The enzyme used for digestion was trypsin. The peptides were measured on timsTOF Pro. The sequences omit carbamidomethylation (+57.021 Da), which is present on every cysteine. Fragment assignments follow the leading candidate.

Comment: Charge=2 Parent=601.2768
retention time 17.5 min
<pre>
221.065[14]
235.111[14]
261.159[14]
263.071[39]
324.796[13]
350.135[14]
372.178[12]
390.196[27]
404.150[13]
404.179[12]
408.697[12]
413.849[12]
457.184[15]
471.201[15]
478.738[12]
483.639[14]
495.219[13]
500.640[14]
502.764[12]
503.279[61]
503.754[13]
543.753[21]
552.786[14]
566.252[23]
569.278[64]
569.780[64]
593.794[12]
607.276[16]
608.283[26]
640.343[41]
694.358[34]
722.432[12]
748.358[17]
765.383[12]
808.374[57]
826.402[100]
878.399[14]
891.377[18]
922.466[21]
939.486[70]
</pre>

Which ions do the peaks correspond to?
| m/z | ion |
|---|---|
| 261.16 | y2 +NK |
| 390.20 | y3 +E |
| 503.28 | y4 +L |
| 640.34 | y5 +H |
| 826.40 | y7 +DA |
| 939.49 | y8 +L |
| 263.07 | b2 +DM[Oxidation] |
| 471.20 | b8^2 |
| 694.36 | y6-17 |
| 922.47 | y8-17 |
| 748.36 | b7-64 |
| 569.28 | prec-64^2 |
| 569.78 | prec-64^2+i |

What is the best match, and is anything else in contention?
DM[Oxidation]LDAHLENK
Confidence: confident

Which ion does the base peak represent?
That's y7 at m/z 826.402, in other words the last 7 residues (DAHLENK), charge 1+.